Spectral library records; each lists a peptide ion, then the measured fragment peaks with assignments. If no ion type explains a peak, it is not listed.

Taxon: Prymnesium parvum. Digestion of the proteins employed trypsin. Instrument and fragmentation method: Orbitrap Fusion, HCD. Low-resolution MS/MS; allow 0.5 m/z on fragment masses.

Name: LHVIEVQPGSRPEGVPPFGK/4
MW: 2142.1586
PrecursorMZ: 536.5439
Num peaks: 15
147.13 13 y1
204.13 35 y2
251.16 65 b2
350.24 69 b3
351.07 10 b3 iso1
442.46 10 y13+++
448.31 15 y4
463.33 23 b4
545.30 93 y5
546.36 37 y5 iso1
592.39 100 b5
593.34 37 b5 iso1
662.88 76 y13++
691.44 46 b6
692.50 21 b6 iso1
P(correct): 99%